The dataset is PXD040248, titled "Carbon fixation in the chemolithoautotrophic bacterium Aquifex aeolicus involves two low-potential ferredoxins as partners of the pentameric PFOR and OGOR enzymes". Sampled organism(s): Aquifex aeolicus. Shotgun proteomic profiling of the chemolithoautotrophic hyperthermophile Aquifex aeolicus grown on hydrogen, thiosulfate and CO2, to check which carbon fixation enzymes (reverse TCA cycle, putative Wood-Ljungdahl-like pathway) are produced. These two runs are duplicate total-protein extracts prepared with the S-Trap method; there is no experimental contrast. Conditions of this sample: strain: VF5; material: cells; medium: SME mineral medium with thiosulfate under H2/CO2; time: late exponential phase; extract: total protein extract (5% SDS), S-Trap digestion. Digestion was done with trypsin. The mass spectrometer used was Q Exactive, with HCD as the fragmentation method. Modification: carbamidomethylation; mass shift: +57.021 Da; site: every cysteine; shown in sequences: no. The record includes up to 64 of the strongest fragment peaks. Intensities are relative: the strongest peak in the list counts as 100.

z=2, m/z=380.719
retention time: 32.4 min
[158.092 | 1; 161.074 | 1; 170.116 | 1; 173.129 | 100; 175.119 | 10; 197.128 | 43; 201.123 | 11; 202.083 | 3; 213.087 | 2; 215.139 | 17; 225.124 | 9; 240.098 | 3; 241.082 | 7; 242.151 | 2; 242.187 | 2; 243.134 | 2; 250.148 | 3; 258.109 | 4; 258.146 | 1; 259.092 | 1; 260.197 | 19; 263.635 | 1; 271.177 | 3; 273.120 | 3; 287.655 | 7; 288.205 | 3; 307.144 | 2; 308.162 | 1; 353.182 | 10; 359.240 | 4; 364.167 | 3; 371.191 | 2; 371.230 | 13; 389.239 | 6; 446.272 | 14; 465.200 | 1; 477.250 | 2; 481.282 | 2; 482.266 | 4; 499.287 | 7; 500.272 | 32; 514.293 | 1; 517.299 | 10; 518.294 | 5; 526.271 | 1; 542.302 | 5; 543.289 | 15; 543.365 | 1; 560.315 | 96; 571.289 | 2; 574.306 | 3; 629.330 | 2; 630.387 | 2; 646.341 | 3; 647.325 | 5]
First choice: SINSALR, 99%
Mods: none
Formula: C31H57N11O11
Theoretical neutral mass: 759.4239 Da
Bond coverage: 5 of 6
Protein match: Isocitrate dehydrogenase [NADP] (icd, O67480)
Residues: 123-129
Stretches of unproven order: S1-I2
Fragment matches:
[158.092 | 1 [y1-NH3]; 161.074 | 1 [?]; 170.116 | 1 [?]; 173.129 | 100 [a2]; 175.119 | 10 [y1]; 197.128 | 43 [?]; 201.123 | 11 [b2]; 202.083 | 3 [internal NS]; 213.087 | 2 [?]; 215.139 | 17 [?]; 225.124 | 9 [?]; 240.098 | 3 [?]; 241.082 | 7 [?]; 242.151 | 2 [?]; 242.187 | 2 [?]; 243.134 | 2 [?]; 250.148 | 3 [?]; 258.109 | 4 [?]; 258.146 | 1 [?]; 259.092 | 1 [?]; 260.197 | 19 [?]; 263.635 | 1 [?]; 271.177 | 3 [y2-NH3]; 273.120 | 3 [internal NSA]; 287.655 | 7 [?]; 288.205 | 3 [y2]; 307.144 | 2 [?]; 308.162 | 1 [?]; 353.182 | 10 [?]; 359.240 | 4 [y3]; 364.167 | 3 [?]; 371.191 | 2 [?]; 371.230 | 13 [?]; 389.239 | 6 [?]; 446.272 | 14 [y4]; 465.200 | 1 [?]; 477.250 | 2 [?]; 481.282 | 2 [?]; 482.266 | 4 [?]; 499.287 | 7 [?]; 500.272 | 32 [?]; 514.293 | 1 [?]; 517.299 | 10 [?]; 518.294 | 5 [?]; 526.271 | 1 [?]; 542.302 | 5 [y5-H2O]; 543.289 | 15 [y5-NH3]; 543.365 | 1 [?]; 560.315 | 96 [y5]; 571.289 | 2 [?]; 574.306 | 3 [?]; 629.330 | 2 [?]; 630.387 | 2 [?]; 646.341 | 3 [?]; 647.325 | 5 [?]]